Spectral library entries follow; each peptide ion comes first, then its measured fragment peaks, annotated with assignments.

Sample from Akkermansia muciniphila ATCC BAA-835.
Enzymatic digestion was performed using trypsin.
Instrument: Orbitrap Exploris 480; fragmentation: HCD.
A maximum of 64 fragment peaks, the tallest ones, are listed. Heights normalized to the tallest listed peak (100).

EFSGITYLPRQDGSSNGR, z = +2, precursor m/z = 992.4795
(109.28, 3)|(109.33, 3)|(110.26, 2)|(110.27, 15)|(110.28, 44)
(110.29, 3)|(110.32, 10)|(110.33, 31)|(112.09, 2) = Imm-R-NH3|(129.10, 2)
(175.12, 6) = y(1)|(232.14, 2) = y(2)|(249.12, 3) = a(2)|(277.12, 2) = b(2)|(329.16, 2) = y(3)-NH3
(385.15, 2)|(403.16, 2) = b(4)-H2O|(421.17, 4) = b(4)|(488.25, 3)|(506.26, 5) = a(5)
(534.25, 2) = b(5)|(537.26, 5) = y(10)++|(577.27, 72) = y(6)|(599.28, 3)|(617.29, 4) = b(6)-H2O
(635.31, 2) = b(6)|(675.34, 3) = y(12)++|(692.29, 3) = y(7)|(762.35, 3)|(770.37, 2) = a(7)
(780.36, 5) = b(7)-H2O|(798.37, 4) = b(7)|(810.91, 3) = y(15)++|(820.35, 4) = y(8)|(854.43, 4) = y(16)++
(883.45, 2) = a(8)|(911.45, 3) = b(8)|(919.44, 2) = y(17)-NH3++|(927.96, 22) = y(17)++|(955.44, 2)
(961.47, 2)|(968.47, 2)|(970.47, 13)|(974.46, 6)|(974.97, 7)
(977.47, 6)|(982.98, 2)|(983.47, 100) = precursor-H2O++|(987.46, 2)|(987.70, 2)
(1013.48, 2)|(1031.49, 2)|(1039.47, 2)|(1056.48, 30) = y(10)-NH3|(1073.51, 4) = y(10)
(1164.60, 2) = b(10)|(1169.57, 9) = y(11)-NH3|(1292.66, 2) = b(11)|(1332.62, 6) = y(12)-NH3|(1389.67, 2) = b(12)-H2O
(1390.66, 3) = b(12)-NH3|(1407.69, 42) = b(12)|(1433.68, 9) = y(13)-NH3|(1809.87, 2) = b(17)
Chance of being right: 99%

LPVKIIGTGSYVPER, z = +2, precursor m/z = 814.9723
(110.07, 6)|(119.84, 3)|(120.08, 3)|(129.10, 29)|(147.11, 3)
(169.13, 5) = int. PV-CO|(175.12, 11) = y(1)|(183.15, 15) = a(2)|(197.13, 7) = int. PV|(197.17, 3)
(211.14, 33) = b(2)|(228.17, 8) = int. VK|(244.17, 15)|(292.21, 3) = b(3)-H2O|(310.21, 18) = b(3)
(325.22, 22) = int. PVK|(358.21, 9)|(369.25, 3)|(384.19, 6) = y(3)-NH3|(391.23, 8)
(401.21, 27) = y(3)|(420.30, 4) = b(4)-H2O|(425.28, 6)|(438.31, 44) = b(4)|(471.30, 3)
(482.33, 4)|(500.28, 4) = y(4)|(508.28, 3)|(523.40, 8) = a(5)|(533.38, 18) = b(5)-H2O
(544.35, 4)|(551.39, 53) = b(5)|(554.33, 7)|(572.34, 14)|(601.37, 25)
(603.32, 3)|(636.48, 5) = a(6)|(651.37, 4) = y(12)-H2O++|(660.37, 24) = y(12)++|(663.35, 4) = y(5)
(664.48, 26) = b(6)|(702.39, 5)|(709.90, 3) = y(13)++|(710.41, 3)|(721.50, 7) = b(7)
(750.38, 6) = y(6)|(758.43, 20) = y(14)++|(758.93, 21) = y(14)++ iso1|(787.39, 3)|(797.48, 11)
(805.97, 12) = precursor-H2O++|(806.47, 13) = precursor-H2O++ iso1|(807.40, 22) = y(7)|(822.54, 7) = b(8)|(908.45, 21) = y(8)
(965.47, 97) = y(9)|(1060.54, 4) = y(10)-H2O|(1078.55, 100) = y(10)|(1129.64, 3)|(1191.64, 58) = y(11)
(1228.73, 8) = b(12)|(1319.73, 17) = y(12)|(1418.81, 9) = y(13)|(1419.81, 12) = y(13) iso1
Chance of being right: 99%